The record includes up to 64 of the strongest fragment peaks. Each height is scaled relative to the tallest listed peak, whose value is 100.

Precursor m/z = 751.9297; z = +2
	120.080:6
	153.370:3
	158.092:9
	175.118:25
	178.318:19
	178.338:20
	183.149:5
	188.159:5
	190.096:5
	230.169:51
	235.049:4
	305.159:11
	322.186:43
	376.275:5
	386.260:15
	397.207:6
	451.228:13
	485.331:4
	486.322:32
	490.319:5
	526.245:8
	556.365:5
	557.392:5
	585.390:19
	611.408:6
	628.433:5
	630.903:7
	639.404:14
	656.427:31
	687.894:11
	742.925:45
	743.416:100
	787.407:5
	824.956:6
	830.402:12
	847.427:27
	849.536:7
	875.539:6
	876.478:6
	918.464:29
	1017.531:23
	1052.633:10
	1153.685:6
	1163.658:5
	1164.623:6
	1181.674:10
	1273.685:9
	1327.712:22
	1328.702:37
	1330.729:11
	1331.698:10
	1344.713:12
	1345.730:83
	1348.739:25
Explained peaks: {"imm(F)": 120.080, "y1-NH3+": 158.092, "y1+": 175.118, "tag ion": 230.169, "y2-NH3+": 305.159, "y2+": 322.186, "internal-PLGE": 397.207, "y3+": 451.228, "b2+": 486.322, "internal-PLGEE": 526.245, "a3+": 557.392, "b3+": 585.390, "a4+": 628.433, "b4-NH3+": 639.404, "b4+": 656.427, "y10++": 687.894, "parent-H2O++": 742.925, "parent-NH3++": 743.416, "y7-NH3+": 830.402, "y7+": 847.427, "b6-NH3+": 849.536, "y8+": 918.464, "y9+": 1017.531, "b8+": 1052.633, "b9-H2O+": 1163.658, "b9+": 1181.674}
First choice: QK[TMT6plex]VAPLGEEFR 99%
Chemical formula: C65[13C]4H112N17[15N]O19; Calculated mass: 1501.8456 Da; Cleavages seen: 7 of 10; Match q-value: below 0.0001; Protein: Apolipoprotein A-I (APOA1, P15497); Organism: Bos taurus

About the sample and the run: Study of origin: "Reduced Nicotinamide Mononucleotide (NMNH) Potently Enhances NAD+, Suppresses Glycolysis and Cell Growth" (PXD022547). The sample was taken from Homo sapiens. Peptides were generated by digestion with trypsin. The instrument was Orbitrap Fusion Lumos, and the fragmentation method was HCD.